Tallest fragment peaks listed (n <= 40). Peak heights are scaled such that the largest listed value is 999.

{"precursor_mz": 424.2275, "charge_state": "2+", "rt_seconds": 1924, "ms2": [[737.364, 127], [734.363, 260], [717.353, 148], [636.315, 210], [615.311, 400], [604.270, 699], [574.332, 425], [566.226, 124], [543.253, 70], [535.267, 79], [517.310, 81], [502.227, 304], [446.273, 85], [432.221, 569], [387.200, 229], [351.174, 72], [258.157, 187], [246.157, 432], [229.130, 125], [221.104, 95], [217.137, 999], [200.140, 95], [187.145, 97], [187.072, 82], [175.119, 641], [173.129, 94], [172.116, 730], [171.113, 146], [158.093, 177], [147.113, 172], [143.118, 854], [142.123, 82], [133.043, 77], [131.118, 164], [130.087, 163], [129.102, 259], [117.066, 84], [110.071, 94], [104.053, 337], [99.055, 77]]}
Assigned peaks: 175.119 = y1; 446.273 = y4; 517.310 = y5; 574.332 = y6; 734.363 = y7; 158.093 = y1-NH3; 133.043 = immonium C(cam)
Candidate sequences:
* IC[Carbamidomethyl]GATAVR 0.98
Modifications: carbamidomethylation on C2
Molecular formula: C34H62N12O11S
Calculated monoisotopic mass: 846.4382 Da
Intensity explained: 17%
Cleavages seen: 5 of 7
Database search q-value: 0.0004
Protein: 4-hydroxy-3-methylbut-2-enyl diphosphate reductase (ispH, Q8RI52)
Protein's organism: Fusobacterium nucleatum

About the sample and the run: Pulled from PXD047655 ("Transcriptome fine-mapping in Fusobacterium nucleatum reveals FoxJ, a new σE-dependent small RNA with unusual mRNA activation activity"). Sample organism: Fusobacterium nucleatum subsp. nucleatum ATCC 23726. Recorded for this sample: strain: ATCC 23726; material: cells; genome: NZ_CP028109.1. Peptides were produced with trypsin as the protease. Fragmentation: HCD; instrument: Orbitrap Fusion.